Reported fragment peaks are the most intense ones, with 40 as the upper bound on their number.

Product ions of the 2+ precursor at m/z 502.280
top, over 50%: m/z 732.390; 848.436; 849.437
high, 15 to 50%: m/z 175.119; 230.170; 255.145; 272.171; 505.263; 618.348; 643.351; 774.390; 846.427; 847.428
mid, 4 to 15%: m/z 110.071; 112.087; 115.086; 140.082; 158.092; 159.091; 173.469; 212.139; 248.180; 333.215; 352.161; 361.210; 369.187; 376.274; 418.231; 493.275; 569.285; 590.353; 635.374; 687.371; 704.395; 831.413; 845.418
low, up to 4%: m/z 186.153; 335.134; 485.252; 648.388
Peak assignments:
- 175.119: y1 +R
- 272.171: y2 +P
- 643.351: y6
- 361.210: b1 +[TMT6plex]-M
- 418.231: b2 +G
- 505.263: b3 +S
- 618.348: b4 +I
- 732.390: b5 +N
- 158.092: y1-NH3
- 255.145: y2-NH3
- 369.187: y3-NH3
- 333.215: a1
- 590.353: a4
- 704.395: a5
- 493.275: precursor-H2O²⁺
- 112.087: imm. R-NH3
- 230.170: tag ion
Putative peptide: [TMT6plex]-MGSINPR (0.99)
Molecular formula: C39[13C]4H75N12[15N]O12S
Explained intensity: 49%
Protein's organism: Chaetomium thermophilum
Neutral mass: 1002.545 Da
Stretches of unproven order: none

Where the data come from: Sample species: Thermochaetoides thermophila. Sample conditions: strain: CGMCC 3.17990; material: mycelium; medium: CCM medium; time: 3 days growth; temperature: 30, 50 and 55 °C mixed in one TMT set; fraction: 3. For digestion, trypsin was used. MS/MS on Q Exactive Plus, fragmentation by HCD.